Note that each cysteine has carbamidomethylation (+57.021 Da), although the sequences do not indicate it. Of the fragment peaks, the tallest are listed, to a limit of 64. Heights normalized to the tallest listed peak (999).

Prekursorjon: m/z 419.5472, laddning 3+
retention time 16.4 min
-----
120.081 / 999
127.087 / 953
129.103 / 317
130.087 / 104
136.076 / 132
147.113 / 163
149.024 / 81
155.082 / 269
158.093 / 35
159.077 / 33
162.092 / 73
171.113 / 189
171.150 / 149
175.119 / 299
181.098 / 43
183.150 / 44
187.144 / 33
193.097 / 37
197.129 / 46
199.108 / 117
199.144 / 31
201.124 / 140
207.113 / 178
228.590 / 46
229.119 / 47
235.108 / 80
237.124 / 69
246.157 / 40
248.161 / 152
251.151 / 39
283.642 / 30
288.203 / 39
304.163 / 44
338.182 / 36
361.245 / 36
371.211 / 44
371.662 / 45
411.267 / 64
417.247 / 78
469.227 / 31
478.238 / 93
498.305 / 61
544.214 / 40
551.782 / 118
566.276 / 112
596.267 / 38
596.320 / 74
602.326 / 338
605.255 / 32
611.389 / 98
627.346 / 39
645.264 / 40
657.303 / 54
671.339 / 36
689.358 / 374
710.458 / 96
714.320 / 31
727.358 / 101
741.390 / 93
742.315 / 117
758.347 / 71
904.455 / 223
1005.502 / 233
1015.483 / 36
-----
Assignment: GPPTYNEHITK, probability 99%
Elemental formula: C56H85N15O18; Theoretical neutral mass: 1255.6197 Da; Protein match: Citron Rho-interacting kinase (CIT, O14578); Location: 1925-1935; Taxon: Homo sapiens; Order not fixed by the main ion series: G1-P2
Annotated peaks: [(127.087, "a2"), (129.103, "y1-H2O"), (155.082, "b2"), (1005.502, "y8"), (904.455, "y7"), (147.113, "y1"), (248.161, "y2"), (136.076, "imm Y"), (551.782, "y9++"), (742.315, "internal PTYNEH"), (130.087, "y1-NH3"), (741.390, "y6"), (498.305, "y4"), (544.214, "internal YNEH"), (627.346, "y5"), (361.245, "y3"), (605.255, "internal PTYNE")]

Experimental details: The biological material was derived from Homo sapiens. Cleavage enzyme: trypsin. Fragmentation was carried out by HCD, with Orbitrap Exploris 480 as the instrument.